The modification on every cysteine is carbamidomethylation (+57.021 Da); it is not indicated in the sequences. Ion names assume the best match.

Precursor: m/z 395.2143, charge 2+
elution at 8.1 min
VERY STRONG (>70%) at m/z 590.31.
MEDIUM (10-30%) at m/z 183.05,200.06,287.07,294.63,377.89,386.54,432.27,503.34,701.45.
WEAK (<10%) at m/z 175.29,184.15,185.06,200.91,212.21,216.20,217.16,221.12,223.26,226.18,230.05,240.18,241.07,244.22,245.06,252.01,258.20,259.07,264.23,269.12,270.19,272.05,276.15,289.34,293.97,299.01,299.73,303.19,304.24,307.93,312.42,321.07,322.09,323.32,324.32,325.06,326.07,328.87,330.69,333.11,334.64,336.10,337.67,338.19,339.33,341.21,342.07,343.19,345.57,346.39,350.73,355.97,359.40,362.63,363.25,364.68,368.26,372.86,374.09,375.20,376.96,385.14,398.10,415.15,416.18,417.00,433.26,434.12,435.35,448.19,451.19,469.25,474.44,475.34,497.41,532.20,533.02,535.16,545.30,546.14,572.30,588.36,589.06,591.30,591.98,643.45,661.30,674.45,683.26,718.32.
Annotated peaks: 590.31: y6, 183.05: b2-NH3, 200.06: b2, 503.34: y5, 432.27: y4, 287.07: b3, 350.73: y7-H2O^2+, 433.26: y4 isotope, 591.30: y6 isotope, 276.15: y2, 269.12: b3-H2O, 375.20: y3, 341.21: b4-NH3, 415.15: b5, 572.30: y6-H2O
Proposed sequence: AQSAGVTR
Match probability: 98%
Close rivals: none found
Modified residues: none
Source protein: Calpastatin (Cast, P51125)
Observed mass: 788.414 Da
Order not shown by the fragments: A1-Q2, T7-R8

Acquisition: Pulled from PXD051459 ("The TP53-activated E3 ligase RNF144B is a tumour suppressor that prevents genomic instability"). The material is from Mus musculus. Experimental condition: material: oncogene-expressing (E1A, HRas G12V) mouse embryonic fibroblasts; genotype: control shRNA (Renilla); medium: DMEM with 10% FBS. Proteins were digested with trypsin. Spectra were recorded on Orbitrap Eclipse using HCD fragmentation. Fragments were measured at unit resolution, so match them within 0.5 m/z.